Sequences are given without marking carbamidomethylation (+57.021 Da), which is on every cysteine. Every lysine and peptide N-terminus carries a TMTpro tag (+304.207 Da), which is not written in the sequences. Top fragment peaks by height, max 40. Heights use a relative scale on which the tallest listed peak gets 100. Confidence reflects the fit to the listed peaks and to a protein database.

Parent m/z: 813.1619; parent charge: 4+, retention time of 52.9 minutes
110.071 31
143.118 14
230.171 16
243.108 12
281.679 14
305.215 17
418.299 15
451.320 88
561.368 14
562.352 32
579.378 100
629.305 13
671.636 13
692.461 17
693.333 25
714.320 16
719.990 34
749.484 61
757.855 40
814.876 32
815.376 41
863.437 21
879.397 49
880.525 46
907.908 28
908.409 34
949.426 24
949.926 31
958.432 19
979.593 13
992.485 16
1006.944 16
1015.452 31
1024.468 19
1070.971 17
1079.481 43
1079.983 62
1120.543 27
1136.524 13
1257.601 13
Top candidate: LNESDEQHQENEGTNQLVMGIQK (confidence 0.99)
Mods: only the fixed ones | Calculated mass: 3248.6229 Da | Precursor error: -1.3 ppm | Backbone bonds with an ion: 19 of 22 | Observed mass: 3248.618 Da | Stretches of unproven order: N2-D5
Assigned peaks: imm(H) = 110.071, internal NQ = 243.108, y2-NH3(2+) = 281.679, intact tag = 305.215, b1 = 418.299, y1 = 451.320, y2-H2O = 561.368, y2-NH3 = 562.352, y2 = 579.378, b8(2+) = 629.305, y3 = 692.461, b9(2+) = 693.333, y4 = 749.484, b10(2+) = 757.855, b11(2+) = 814.876, b11(2+) M+1 = 815.376, b5 = 863.437, b12(2+) = 879.397, y5 = 880.525, b13(2+) = 907.908, b13(2+) M+1 = 908.409, b14-H2O(2+) = 949.426, b14-NH3(2+) = 949.926, b14(2+) = 958.432, y6 = 979.593, b6 = 992.485, b15-NH3(2+) = 1006.944, b15(2+) = 1015.452, b16-NH3(2+) = 1070.971, b16(2+) = 1079.481, b16(2+) M+1 = 1079.983, b7 = 1120.543, b8 = 1257.601

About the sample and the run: Derived from Homo sapiens. The study extends TMTpro isobaric tagging to a 35-plex set by adding deuterium-containing reporter variants, normalising non-deuterated and deuterated channels as separate sub-plexes joined by a bridge channel. The approach was applied to compare protein expression between human cell lines and to a cysteine chemoproteomics experiment for compounds binding Pin1 cysteine-113. Experimental condition: material: cells. The proteins underwent trypsin digestion. Which fragmentation method? HCD.